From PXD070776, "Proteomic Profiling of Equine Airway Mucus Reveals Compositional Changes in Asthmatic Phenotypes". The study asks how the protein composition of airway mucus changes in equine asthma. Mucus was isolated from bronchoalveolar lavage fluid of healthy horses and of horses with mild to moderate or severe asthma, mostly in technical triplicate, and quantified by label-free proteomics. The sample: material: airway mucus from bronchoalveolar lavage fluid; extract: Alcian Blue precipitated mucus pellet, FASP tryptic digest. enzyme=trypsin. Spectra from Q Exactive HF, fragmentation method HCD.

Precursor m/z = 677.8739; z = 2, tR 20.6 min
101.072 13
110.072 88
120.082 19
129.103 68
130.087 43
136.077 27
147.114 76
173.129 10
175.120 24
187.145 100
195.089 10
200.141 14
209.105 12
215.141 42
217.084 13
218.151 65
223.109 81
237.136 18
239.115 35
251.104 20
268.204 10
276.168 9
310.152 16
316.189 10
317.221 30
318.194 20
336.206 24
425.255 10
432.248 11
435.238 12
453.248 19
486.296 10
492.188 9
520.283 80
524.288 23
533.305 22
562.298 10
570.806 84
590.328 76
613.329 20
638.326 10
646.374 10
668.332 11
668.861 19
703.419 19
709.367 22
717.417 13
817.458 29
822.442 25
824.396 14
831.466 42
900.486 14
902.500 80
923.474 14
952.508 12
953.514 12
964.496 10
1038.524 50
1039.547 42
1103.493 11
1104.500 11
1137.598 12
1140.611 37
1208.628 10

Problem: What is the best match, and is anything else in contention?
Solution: TITHANALTDVAK - 0.99

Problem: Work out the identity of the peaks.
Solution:
  187.15 a2
  110.07 immonium H
  570.81 y11^2
  520.28 y10^2
  902.50 y9
  147.11 y1
  129.10 y1-18
  218.15 y2
  1038.52 b10
  130.09 y1-17
  215.14 b2
  831.47 y8
  1039.55 y10
  1140.61 y11
  239.12 int(TH)
  317.22 y3
  822.44 b8
  524.29 b5
  709.37 b7
  668.86 prec-18^2
  453.25 b4
  310.15 int(THA)
  200.14 y2-18
  717.42 y7
  217.08 int(TD)
  435.24 b4-18
  1137.60 b11
  209.11 int(HA)
  432.25 y4
  562.30 y11-17^2
  316.19 b3
  1208.63 b12
  425.26 a4
  638.33 b6
  646.37 y6